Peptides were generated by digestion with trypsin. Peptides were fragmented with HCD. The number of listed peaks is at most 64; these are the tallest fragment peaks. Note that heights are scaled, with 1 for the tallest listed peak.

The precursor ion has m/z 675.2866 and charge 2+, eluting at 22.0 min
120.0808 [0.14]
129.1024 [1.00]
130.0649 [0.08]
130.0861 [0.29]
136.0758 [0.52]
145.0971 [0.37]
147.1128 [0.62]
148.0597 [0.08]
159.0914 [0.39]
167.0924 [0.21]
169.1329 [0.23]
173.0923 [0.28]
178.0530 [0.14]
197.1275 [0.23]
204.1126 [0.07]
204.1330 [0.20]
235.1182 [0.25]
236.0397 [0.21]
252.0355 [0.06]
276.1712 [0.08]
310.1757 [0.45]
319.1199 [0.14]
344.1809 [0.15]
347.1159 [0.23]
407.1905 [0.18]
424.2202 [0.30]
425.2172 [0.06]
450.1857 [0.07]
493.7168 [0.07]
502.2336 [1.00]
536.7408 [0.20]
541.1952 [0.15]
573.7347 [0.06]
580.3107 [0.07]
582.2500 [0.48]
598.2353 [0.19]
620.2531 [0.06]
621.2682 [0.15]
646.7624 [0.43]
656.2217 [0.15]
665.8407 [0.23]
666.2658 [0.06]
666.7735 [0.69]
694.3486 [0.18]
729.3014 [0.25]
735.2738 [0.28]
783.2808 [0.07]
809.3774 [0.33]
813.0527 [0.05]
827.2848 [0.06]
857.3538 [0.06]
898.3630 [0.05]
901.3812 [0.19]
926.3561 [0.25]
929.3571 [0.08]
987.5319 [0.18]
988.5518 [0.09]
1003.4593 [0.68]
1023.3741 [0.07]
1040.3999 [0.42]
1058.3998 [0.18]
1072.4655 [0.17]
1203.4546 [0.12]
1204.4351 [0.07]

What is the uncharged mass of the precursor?
The calculation (m/z − 1.00728) × 2 returns 1348.559 Da.

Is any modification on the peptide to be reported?
Yes (carbamidomethylation on C2 and carbamidomethylation on H3).

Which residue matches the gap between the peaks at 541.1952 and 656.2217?
The observed gap, 115.0265, agrees with the residue mass of aspartate (D), 115.0269.

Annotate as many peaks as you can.
129.10,y(1)-H2O
130.09,y(1)-NH3
136.08,imm(Y)
147.11,y(1)
159.09,imm(W)
310.18,y(2)
319.12,a(2)
347.12,b(2)
407.19,y(3)-NH3
424.22,y(3)
493.72,y(8)-NH3^2
502.23,y(8)^2
541.20,b(3)
573.73,y(9)-NH3^2
580.31,y(5)
582.25,y(9)^2
656.22,b(4)
666.77,prec-NH3^2
694.35,y(6)
809.38,y(7)
827.28,b(6)
898.36,a(7)
926.36,b(7)
1003.46,y(8)
1023.37,b(8)-NH3
1040.40,b(8)
1203.45,b(9)

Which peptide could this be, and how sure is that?
WC[+57.0215]H[+57.0215]DNGVNYK
Chance of being right: 90%
Alternatives: n/a

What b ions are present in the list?
b2, b3, b4, b6, b7, b8 and b9.

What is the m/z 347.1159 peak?
m/z 347.1159, ion b(2), the first 2 residues (WC), charge 1+.

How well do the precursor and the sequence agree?
m/z (calc) = 675.2882; error = -2.4 ppm.